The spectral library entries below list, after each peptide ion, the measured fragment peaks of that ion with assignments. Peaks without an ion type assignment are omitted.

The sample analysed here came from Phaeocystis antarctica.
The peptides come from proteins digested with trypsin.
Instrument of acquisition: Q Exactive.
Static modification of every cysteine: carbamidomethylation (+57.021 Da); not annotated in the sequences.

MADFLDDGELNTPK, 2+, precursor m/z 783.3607
120.081 -> 56 [imm. F]
129.102 -> 16 [y1-H2O]
175.089 -> 47 [a2]
187.071 -> 13 [internal-AD]
201.123 -> 36 [internal-LD-CO]
203.084 -> 31 [b2]
229.118 -> 15 [internal-LD]
233.164 -> 10 [internal-FL-CO]
235.106 -> 33 [internal-DF-CO]
244.165 -> 43 [y2]
261.158 -> 11 [internal-FL]
263.102 -> 11 [internal-DF]
318.110 -> 100 [b3]
334.138 -> 13 [internal-ADF]
345.212 -> 16 [y3]
376.185 -> 10 [internal-DFL]
459.253 -> 10 [y4]
758.401 -> 31 [y7]
873.430 -> 12 [y8]
988.452 -> 87 [y9]
1101.536 -> 48 [y10]
Posterior probability: 99%

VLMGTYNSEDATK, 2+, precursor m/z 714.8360
102.055 -> 12 [imm. E]
104.053 -> 23 [imm. M]
129.102 -> 40 [y1-H2O]
130.086 -> 11 [y1-NH3]
136.076 -> 22 [imm. Y]
147.113 -> 26 [y1]
185.165 -> 100 [a2]
189.069 -> 6 [internal-MG]
213.160 -> 62 [b2]
290.117 -> 7 [internal-MGT]
319.197 -> 7 [y3]
434.224 -> 13 [y4]
650.295 -> 7 [y6]
764.334 -> 14 [y7]
927.399 -> 16 [y8]
1028.447 -> 10 [y9]
1085.466 -> 39 [y10]
1216.512 -> 26 [y11]
Posterior probability: 99%

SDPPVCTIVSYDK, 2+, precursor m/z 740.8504
129.102 -> 33 [y1-H2O]
130.086 -> 18 [y1-NH3]
136.075 -> 24 [imm. Y]
147.112 -> 34 [y1]
169.133 -> 12 [internal-PV-CO]
197.128 -> 7 [internal-PV]
203.067 -> 9 [b2]
262.139 -> 17 [y2]
279.096 -> 6 [internal-YD]
294.178 -> 9 [internal-PPV]
357.157 -> 7 [internal-PVC]
512.233 -> 14 [y4]
591.295 -> 22 [y10²⁺]
611.299 -> 6 [y5]
639.822 -> 100 [y11²⁺]
985.461 -> 15 [y8]
1084.521 -> 8 [y9]
1181.578 -> 21 [y10]
Posterior probability: 99%